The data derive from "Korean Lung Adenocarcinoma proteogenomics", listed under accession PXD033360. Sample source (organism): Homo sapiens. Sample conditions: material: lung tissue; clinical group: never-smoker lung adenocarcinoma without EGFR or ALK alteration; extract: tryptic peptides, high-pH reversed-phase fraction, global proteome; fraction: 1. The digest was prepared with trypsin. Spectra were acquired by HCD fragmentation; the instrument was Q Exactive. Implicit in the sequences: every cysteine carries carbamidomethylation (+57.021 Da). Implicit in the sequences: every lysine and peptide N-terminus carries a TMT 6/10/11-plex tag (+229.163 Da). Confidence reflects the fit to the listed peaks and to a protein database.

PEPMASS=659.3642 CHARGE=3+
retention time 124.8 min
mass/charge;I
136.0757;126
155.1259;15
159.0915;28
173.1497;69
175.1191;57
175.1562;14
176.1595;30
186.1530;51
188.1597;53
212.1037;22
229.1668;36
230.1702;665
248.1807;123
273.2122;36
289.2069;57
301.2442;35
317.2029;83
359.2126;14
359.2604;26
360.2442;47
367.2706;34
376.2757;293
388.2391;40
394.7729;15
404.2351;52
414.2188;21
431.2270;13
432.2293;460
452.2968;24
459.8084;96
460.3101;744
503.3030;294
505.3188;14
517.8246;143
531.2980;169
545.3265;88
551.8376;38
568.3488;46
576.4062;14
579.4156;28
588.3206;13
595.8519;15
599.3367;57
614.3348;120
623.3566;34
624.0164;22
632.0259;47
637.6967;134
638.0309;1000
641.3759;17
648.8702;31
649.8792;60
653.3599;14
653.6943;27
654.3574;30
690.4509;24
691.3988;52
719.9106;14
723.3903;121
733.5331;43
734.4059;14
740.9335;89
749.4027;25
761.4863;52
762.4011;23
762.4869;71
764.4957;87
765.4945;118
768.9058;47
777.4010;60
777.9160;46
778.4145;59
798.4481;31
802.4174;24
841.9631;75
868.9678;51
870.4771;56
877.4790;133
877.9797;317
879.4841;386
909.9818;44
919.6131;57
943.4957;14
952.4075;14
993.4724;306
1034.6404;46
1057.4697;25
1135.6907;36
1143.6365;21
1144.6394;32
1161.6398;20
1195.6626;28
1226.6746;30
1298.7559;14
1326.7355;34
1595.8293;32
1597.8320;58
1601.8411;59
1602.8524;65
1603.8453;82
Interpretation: SDVM[+15.9949]YTDWKK
Match confidence: 0.99
Modified residues: oxidation on M4
Elemental formula: C81[13C]12H145N16[15N]3O25S
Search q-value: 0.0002
Source protein: Alpha-1-acid glycoprotein 2 (ORM2, P19652)
Protein positions: 171-180
Measured neutral mass: 1975.071 Da
Stretches of unproven order: none
What each peak is:
  136.08 imm. Y
  159.09 imm. W
  230.17 tag ion
  289.21 a1
  317.20 b1
  367.27 y2²⁺
  376.28 y1
  404.24 a2
  414.22 b2-H2O
  432.23 b2
  460.31 y3²⁺
  503.30 a3
  517.82 y4²⁺
  531.30 b3
  568.35 y5²⁺
  614.33 b4-CH4SO
  638.03 parent-CH4SO³⁺
  649.88 y6²⁺
  653.36 parent-H2O³⁺
  653.69 parent-NH3³⁺
  691.40 y7-CH4SO²⁺
  723.39 y7²⁺
  733.53 y2
  777.40 b5-CH4SO
  919.61 y3
  993.47 b7-CH4SO
  1034.64 y4
  1057.47 b7
  1135.69 y5
  1298.76 y6